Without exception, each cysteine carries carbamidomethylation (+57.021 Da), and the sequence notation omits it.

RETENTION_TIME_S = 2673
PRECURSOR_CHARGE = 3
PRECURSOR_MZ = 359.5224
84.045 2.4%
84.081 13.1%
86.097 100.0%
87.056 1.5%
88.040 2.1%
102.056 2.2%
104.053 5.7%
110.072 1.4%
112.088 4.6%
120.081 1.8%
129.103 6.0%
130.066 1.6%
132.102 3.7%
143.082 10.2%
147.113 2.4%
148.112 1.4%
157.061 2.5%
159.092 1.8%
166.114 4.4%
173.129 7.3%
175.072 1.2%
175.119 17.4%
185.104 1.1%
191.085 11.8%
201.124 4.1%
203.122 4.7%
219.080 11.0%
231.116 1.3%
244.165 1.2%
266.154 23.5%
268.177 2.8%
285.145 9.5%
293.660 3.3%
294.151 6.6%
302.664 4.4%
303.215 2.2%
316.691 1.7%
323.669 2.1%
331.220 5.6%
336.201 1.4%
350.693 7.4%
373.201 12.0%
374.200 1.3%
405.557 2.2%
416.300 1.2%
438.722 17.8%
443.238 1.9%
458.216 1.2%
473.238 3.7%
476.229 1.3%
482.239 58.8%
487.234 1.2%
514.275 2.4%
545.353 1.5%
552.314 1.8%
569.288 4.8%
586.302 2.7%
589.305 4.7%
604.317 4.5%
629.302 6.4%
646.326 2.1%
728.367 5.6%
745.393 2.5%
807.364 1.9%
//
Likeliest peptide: ISMVDAERR
Est. probability: 99%
Close rivals: none
Chemical formula: C43H77N15O15S; Precursor mass error: +0.9 ppm; Intensity explained: 72%; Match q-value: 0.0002; Neutral mass: 1075.545 Da
Ions assigned:
- 175.119: y1
- 331.220: y2
- 166.114: y2(2+)
- 266.154: y4(2+)
- 646.326: y5
- 323.669: y5(2+)
- 745.393: y6
- 373.201: y6(2+)
- 438.722: y7(2+)
- 482.239: y8(2+)
- 201.124: b2
- 443.238: y3-17
- 514.275: y4-17
- 629.302: y5-17
- 728.367: y6-17
- 173.129: a2
- 191.085: int SM-28
- 203.122: int MV-28
- 219.080: int SM
- 231.116: int MV
- 84.045: immonium E-18
- 86.097: immonium L/I
- 88.040: immonium D
- 102.056: immonium E
- 104.053: immonium M
- 112.088: immonium R-17

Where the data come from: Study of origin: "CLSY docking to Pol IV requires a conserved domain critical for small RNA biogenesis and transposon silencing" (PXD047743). Organism: Arabidopsis thaliana. Conditions of this sample: material: flowers, immunoprecipitated. Peptides were produced with trypsin as the protease. Instrument = Q Exactive.